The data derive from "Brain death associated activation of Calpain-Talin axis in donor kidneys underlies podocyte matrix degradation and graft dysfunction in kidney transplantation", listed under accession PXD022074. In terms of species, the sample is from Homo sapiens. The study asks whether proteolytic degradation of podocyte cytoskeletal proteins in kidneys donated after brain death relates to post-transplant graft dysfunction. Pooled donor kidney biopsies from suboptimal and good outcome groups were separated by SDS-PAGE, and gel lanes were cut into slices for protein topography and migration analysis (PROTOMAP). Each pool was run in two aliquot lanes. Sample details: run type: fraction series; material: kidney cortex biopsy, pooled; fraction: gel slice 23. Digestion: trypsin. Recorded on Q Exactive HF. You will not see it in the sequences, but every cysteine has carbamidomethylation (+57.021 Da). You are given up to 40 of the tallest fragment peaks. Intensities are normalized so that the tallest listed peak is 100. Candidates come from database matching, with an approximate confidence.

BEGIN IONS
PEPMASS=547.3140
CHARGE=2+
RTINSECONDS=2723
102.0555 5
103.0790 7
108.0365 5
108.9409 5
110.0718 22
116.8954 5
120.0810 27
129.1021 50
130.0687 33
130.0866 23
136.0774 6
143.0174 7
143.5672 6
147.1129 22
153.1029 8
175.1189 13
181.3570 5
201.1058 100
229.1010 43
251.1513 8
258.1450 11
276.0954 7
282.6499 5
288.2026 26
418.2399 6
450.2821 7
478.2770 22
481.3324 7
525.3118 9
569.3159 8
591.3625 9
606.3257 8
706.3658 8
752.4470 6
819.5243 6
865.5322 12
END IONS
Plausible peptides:
- (+26.02)-AMINLHIQK	85%
- another sequence or form	15%
Mass error: +1.9 ppm
Intensity explained: 62%
Protein: CDGSH iron-sulfur domain-containing protein 1 (CISD1, Q9NZ45)
Residues: 43-51
Protein's organism: Homo sapiens
Neutral mass: 1092.613 Da
Stretches of unproven order: A1-M2, N4-L5, I7-Q8
Fragment ions: H immonium 110.0718 | y1-H2O 129.1021 | y1-NH3 130.0866 | y1 147.1129 | a2 201.1058 | b2 229.1010 | int LH 251.1513 | y2-NH3 258.1450 | int INLH 478.2770 | y4 525.3118 | b5 569.3159 | b6 706.3658 | y6 752.4470 | y7 865.5322